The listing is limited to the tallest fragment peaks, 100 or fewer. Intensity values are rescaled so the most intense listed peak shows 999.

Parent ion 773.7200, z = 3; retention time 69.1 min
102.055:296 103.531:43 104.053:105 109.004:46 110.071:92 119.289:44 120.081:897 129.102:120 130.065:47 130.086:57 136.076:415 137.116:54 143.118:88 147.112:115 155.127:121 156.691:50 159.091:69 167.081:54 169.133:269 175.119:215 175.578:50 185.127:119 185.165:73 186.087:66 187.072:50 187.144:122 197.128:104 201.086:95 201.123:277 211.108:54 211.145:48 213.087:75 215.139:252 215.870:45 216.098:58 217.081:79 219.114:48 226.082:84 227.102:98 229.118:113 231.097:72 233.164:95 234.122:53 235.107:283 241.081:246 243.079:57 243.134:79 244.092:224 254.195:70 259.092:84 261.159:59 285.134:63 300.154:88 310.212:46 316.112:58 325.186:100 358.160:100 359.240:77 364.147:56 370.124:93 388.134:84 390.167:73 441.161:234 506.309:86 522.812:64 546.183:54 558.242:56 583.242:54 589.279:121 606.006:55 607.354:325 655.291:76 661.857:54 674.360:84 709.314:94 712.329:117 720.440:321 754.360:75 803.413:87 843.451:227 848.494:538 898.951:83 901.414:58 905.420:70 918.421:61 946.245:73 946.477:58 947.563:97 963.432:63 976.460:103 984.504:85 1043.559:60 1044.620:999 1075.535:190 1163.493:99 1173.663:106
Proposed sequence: EEEAVTIEMNEPVQLTFALR - very strong
PTMs: none
Calculated mass: 2318.1464 Da
Error: -3.6 ppm
Matched intensity: 59%
Cleavages seen: 13 of 19
Source protein: Proliferating cell nuclear antigen (PCNA, P12004)
Stretches of unproven order: A4-V5, T6-E8, M9-N10, A18-L19
Peak identities: 1044.620 y9; 120.081 imm. F; 848.494 y7; 607.354 y5; 720.440 y6; 102.055 a1; 201.123 int(VT); 169.133 int(PV-28); 215.139 int(TI); 241.081 b2-18; 441.161 b4-18; 244.092 int(NE); 175.119 y1; 187.144 int(TI-28); 185.127 int(AL); 1173.663 y10; 104.053 imm. M; 197.128 int(PV); 325.186 int(PVQ); 227.102 int(EP); 947.563 y8; 201.086 int(EA); 370.124 b3-18; 300.154 int(EAV); 506.309 y4; 226.082 int(NE-18); 259.092 b2; 388.134 b3; 243.134 int(IE); 359.240 y3; 754.360 b7-18; 231.097 a2; 522.812 y9(2+); 901.414 b8; 216.098 int(NE-28); 558.242 b5; 219.114 int(FA)

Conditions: Source organism: Homo sapiens. Experimental condition: strain: HEK293; material: cells; extract: total proteome; method: SILAC labelling; fraction: 08. Digested with trypsin. These are HCD spectra.